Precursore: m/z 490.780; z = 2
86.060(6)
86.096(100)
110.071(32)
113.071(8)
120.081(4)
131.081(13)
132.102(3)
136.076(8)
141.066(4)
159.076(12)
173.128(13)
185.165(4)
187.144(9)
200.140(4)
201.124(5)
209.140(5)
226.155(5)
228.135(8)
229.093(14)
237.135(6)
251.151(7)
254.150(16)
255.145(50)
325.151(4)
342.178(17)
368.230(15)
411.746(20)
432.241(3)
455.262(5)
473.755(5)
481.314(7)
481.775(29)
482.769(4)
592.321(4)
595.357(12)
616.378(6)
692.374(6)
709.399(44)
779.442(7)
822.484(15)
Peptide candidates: {"GTINNLIHV": "confident, 99%"}
Bonds covered: 7 of 8
Source protein: 5'-AMP-activated protein kinase subunit beta-2 (PRKAB2, O43741)
Position in protein: 147-155
Peak labels: 86.10 is imm L/I; 110.07 is imm H; 131.08 is a2; 141.07 is b2-H2O; 159.08 is b2; 200.14 is int IN-CO; 228.14 is int IN; 229.09 is int NN; 237.14 is y2-H2O; 251.15 is int IH; 254.15 is b3-H2O; 255.15 is y2; 342.18 is int INN; 368.23 is y3; 411.75 is y7++; 432.24 is b8++; 455.26 is int INNL; 481.31 is y4; 481.78 is prec-H2O++; 595.36 is y5; 692.37 is y6-NH3; 709.40 is y6; 822.48 is y7

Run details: Sample from Homo sapiens. Recorded for this sample: run type: fraction series; strain: SK-N-MC expressing HLA-A*02:01; material: cells; health: Ewing sarcoma; treatment: interferon gamma; dose: 100 IU/mL; time: 24 h; extract: HLA class I peptides (bb7.2 immunoprecipitation); fraction: 3. These peptides were analyzed without prior protease digestion. Instrument: Orbitrap Fusion (fragmentation by HCD).